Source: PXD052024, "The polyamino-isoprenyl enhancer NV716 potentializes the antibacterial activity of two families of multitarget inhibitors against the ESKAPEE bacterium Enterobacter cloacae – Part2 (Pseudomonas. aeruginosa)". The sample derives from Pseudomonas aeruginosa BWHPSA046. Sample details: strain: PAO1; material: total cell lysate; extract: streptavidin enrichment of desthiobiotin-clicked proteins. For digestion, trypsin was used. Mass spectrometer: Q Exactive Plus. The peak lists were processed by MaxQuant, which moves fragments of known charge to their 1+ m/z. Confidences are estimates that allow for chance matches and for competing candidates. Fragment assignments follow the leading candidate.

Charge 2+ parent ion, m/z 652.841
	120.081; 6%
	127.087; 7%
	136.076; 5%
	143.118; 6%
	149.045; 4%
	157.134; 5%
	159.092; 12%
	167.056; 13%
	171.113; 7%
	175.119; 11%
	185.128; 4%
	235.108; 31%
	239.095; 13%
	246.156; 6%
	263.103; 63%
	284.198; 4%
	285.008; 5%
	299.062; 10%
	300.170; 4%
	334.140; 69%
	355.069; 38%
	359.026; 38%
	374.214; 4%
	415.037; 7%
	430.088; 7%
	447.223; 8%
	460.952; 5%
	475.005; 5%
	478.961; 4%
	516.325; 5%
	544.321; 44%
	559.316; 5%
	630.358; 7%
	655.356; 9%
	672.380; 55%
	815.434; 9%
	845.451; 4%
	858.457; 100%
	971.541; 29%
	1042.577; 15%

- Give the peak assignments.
  y1 175.119
y2 246.156
y3 374.214
y5 544.321
y6 672.380
y7 858.457
y8 971.541
y9 1042.577
b2 263.103
b3 334.140
b4 447.223
y6-NH3 655.356
a2 235.108
internal GL-CO 143.118
internal AL-CO 157.134
internal GL 171.113
internal AL 185.128
internal LW 300.170
Imm-F 120.081
Imm-W 159.092

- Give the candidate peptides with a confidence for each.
  DFALWQGLQAR (prob. 99%)

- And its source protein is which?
  Glucokinase (glk, Q9HZ46), residues 180 to 190.